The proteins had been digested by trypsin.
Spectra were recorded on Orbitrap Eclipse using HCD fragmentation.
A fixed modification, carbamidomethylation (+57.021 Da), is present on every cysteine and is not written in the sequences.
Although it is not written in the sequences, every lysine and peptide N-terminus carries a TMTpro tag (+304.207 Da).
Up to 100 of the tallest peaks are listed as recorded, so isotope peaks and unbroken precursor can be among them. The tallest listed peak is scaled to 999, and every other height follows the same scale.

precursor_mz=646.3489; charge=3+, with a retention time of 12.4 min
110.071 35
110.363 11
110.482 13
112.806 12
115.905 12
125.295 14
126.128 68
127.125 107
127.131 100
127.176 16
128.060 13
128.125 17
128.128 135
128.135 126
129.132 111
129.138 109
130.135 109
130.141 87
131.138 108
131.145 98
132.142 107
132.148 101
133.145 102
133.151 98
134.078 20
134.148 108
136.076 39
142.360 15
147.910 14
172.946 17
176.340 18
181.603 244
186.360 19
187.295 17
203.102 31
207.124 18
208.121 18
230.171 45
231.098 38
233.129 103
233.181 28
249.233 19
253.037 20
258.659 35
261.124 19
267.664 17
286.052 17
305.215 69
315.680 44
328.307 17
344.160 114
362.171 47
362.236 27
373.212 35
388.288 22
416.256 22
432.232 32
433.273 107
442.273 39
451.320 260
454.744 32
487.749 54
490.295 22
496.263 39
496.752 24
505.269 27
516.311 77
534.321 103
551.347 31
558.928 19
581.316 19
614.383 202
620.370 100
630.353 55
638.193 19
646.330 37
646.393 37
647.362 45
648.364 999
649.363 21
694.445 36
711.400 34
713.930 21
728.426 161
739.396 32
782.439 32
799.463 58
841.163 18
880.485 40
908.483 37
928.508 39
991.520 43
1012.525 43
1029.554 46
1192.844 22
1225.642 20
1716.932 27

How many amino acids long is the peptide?
12 residues.

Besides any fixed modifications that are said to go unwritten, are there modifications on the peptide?
None.

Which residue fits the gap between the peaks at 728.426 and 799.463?
The distance between the peaks is 71.037, which fits the residue mass of alanine (A), 71.037.

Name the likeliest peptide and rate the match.
GATNPYTEANYK [99%]

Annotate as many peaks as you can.
126.128 reporter, 127.125 reporter, 127.131 reporter, 128.125 reporter, 128.128 reporter, 128.135 reporter, 129.132 reporter, 129.138 reporter, 130.135 reporter, 130.141 reporter, 131.138 reporter, 131.145 reporter, 132.142 reporter, 132.148 reporter, 133.145 reporter, 133.151 reporter, 134.148 reporter, 136.076 immonium Y, 203.102 internal TE-CO, 231.098 internal TE, 233.129 internal PY-CO, 261.124 internal PY, 305.215 cleaved tag, 344.160 internal PYT-H2O, 362.171 internal PYT, 362.236 b1+, 433.273 b2+, 451.320 y1+, 516.311 b3-H2O+, 534.321 b3+, 614.383 y2+, 620.370 a4+, 630.353 b4-H2O+, 648.364 b4+, 649.363 b4+ iso1, 711.400 y3-NH3+, 728.426 y3+, 782.439 y4-NH3+, 799.463 y4+, 880.485 a6+, 908.483 b6+, 928.508 y5+, 991.520 b7-H2O+, 1012.525 y6-NH3+, 1029.554 y6+

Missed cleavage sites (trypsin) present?
No missed sites.

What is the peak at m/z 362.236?
At m/z 362.236: b1+, corresponding to the first residue (G), charge 1+.